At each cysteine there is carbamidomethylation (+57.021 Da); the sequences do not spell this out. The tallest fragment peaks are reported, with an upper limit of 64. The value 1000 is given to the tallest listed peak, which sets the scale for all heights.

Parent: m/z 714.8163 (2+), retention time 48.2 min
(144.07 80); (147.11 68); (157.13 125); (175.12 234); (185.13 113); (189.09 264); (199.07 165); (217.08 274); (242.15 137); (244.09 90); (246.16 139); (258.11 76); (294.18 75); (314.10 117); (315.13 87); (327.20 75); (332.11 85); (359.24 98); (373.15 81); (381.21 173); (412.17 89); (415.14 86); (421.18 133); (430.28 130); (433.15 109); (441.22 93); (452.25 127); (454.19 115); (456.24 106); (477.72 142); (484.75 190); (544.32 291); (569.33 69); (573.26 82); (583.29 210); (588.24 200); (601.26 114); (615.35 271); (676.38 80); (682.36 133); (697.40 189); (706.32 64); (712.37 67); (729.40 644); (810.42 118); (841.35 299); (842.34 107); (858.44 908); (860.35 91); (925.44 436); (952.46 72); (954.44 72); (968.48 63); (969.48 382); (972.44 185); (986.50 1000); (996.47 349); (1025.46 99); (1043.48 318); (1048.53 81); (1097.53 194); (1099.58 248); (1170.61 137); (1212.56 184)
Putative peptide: DTDTADQVMASFK (0.99)
Explained intensity: 28%
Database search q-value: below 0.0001
Protein: Alpha-actinin-1 (ACTN1, P12814)
Location: 822-834
Protein's organism: Homo sapiens
Precursor neutral mass: 1427.618 Da
Cleavage: one end was not made by the enzyme
Peak identities:
* 925.44 = y8
* 996.47 = y9
* 217.08 = b2
* 189.09 = a2
* 583.29 = y5
* 1097.53 = y10
* 1212.56 = y11
* 381.21 = y3
* 199.07 = b2-H2O
* 682.36 = y6
* 452.25 = y4
* 810.42 = y7
* 314.10 = b3-H2O
* 433.15 = b4
* 315.13 = int. ADQ
* 415.14 = b4-H2O
* 332.11 = b3
* 294.18 = y2
* 147.11 = y1

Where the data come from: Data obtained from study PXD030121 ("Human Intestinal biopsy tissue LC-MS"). Material from Homo sapiens was analysed. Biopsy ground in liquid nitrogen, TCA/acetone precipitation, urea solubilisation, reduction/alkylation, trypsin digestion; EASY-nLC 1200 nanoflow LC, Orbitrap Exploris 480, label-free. Recorded for this sample: material: colon biopsy tissue; clinical group: severe ulcerative colitis; treatment: none (no infliximab history). Proteolysis was carried out with trypsin. These are HCD spectra acquired on Orbitrap Exploris 480.